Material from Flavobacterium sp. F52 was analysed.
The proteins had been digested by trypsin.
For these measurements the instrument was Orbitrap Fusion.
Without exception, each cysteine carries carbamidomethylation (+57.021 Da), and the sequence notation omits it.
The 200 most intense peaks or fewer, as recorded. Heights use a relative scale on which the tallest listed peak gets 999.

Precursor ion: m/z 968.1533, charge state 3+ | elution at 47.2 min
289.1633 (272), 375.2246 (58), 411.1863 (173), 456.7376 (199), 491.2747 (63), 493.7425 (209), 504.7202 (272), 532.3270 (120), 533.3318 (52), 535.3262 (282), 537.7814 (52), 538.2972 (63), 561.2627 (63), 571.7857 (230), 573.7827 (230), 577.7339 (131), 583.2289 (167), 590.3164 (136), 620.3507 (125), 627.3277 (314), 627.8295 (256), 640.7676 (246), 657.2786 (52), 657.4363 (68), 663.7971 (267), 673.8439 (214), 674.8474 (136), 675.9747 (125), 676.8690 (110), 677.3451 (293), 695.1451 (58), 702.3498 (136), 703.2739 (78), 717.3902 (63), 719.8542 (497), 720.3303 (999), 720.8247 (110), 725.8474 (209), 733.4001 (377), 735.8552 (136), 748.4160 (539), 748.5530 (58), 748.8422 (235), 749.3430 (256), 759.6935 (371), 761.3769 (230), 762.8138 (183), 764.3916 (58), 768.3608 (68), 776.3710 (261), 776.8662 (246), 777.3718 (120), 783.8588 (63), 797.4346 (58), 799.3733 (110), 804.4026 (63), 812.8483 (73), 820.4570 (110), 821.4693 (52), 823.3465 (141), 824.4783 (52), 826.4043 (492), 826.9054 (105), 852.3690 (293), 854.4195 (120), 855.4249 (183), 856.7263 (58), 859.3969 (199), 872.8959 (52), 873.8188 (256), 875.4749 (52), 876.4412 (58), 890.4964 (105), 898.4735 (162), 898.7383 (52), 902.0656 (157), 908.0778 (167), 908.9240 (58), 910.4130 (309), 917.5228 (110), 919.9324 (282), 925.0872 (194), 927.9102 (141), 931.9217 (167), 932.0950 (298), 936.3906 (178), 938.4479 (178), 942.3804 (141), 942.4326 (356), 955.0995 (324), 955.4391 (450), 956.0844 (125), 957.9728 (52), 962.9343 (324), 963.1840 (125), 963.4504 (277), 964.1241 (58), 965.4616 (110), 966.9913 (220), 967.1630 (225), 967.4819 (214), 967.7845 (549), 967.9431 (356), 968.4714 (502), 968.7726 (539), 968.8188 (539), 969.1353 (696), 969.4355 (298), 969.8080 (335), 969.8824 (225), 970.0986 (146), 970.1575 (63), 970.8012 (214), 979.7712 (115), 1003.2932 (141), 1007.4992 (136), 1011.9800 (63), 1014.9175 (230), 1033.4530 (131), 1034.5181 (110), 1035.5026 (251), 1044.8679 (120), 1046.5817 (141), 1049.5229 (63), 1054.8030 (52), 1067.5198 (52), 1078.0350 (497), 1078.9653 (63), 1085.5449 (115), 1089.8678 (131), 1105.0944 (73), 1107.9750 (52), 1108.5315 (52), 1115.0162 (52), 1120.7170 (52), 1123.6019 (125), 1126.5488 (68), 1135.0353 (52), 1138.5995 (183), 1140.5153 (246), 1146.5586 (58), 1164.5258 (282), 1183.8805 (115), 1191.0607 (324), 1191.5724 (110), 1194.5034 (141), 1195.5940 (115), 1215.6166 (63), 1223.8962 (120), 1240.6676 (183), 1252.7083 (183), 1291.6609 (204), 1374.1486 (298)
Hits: {"NVNNDYTNLYNIIVGGFTAAPLYDIK": 0.60}
Precursor neutral mass: 2901.438 Da
Fragment assignments: 375.22 y3, 538.30 y4, 703.27 b6-NH3, 748.42 y6, 890.50 y8, 1138.60 y10, 1194.50 b10-NH3